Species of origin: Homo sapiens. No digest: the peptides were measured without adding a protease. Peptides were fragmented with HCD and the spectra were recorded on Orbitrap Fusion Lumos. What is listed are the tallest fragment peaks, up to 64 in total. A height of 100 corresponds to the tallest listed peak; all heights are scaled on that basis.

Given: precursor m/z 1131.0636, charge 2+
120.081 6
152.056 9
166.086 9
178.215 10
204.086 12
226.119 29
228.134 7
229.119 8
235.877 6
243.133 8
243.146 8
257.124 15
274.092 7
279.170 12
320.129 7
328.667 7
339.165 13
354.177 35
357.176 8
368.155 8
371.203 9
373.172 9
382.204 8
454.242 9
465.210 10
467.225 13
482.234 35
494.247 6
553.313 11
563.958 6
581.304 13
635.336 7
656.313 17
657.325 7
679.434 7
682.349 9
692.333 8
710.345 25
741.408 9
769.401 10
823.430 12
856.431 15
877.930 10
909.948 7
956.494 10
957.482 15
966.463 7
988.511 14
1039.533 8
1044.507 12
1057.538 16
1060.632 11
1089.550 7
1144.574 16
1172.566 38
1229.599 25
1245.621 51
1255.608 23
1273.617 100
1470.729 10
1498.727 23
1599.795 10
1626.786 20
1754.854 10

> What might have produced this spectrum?
SEPWRLSTSQTPQQQVELF (firm)

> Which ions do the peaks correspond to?
120.081: F immonium
166.086: y1
279.170: y2
339.165: internal QVE-H2O
354.177: internal PQQ
357.176: internal QVE
482.234: internal PQQQ
581.304: internal PQQQV
635.336: y5
656.313: b5
710.345: internal PQQQVE
741.408: a6
769.401: b6
856.431: b7
877.930: b15++
957.482: b8
988.511: y8
1039.533: b18-H2O++
1044.507: b9
1089.550: y9
1144.574: a10
1172.566: b10
1245.621: a11
1255.608: b11-H2O
1273.617: b11
1470.729: a13
1498.727: b13
1626.786: b14
1754.854: b15

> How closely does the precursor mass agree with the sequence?
+0.1 ppm, based on a calculated m/z of 1131.0635.

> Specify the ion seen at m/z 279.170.
For m/z 279.170, the assignment is y2: the last 2 residues (LF), charge 1+.

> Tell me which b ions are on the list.
b5, b6, b7, b8, b9, b10, b11, b13, b14 and b15.

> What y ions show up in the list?
y1, y2, y5, y8 and y9.